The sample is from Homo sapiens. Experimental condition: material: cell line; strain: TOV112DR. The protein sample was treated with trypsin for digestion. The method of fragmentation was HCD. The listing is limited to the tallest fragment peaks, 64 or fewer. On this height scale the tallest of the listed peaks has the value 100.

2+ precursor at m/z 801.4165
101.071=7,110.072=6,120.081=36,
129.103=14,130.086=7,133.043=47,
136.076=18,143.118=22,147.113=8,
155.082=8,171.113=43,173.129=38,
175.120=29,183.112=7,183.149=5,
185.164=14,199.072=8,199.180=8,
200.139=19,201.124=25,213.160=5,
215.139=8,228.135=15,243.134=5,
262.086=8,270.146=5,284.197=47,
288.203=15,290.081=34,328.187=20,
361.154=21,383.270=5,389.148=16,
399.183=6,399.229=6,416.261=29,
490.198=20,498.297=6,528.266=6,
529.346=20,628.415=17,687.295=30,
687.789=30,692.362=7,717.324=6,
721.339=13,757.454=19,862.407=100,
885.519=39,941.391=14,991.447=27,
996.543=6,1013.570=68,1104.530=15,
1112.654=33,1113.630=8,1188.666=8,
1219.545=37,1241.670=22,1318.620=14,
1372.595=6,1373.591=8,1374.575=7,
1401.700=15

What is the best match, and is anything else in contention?
SLC(cam)EVQQEVLQLR 90%

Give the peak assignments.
[(175.120, "y1"), (288.203, "y2"), (416.261, "y3"), (529.346, "y4"), (628.415, "y5"), (757.454, "y6"), (885.519, "y7"), (1013.570, "y8"), (1112.654, "y9"), (1241.670, "y10"), (1401.700, "y11"), (201.124, "b2"), (361.154, "b3"), (490.198, "b4"), (717.324, "b6"), (399.229, "y3-NH3"), (996.543, "y8-NH3"), (692.362, "y11-H2O²⁺"), (183.112, "b2-H2O"), (173.129, "a2"), (389.148, "int C(cam)EV"), (101.071, "Imm-Q"), (133.043, "Imm-C(cam)")]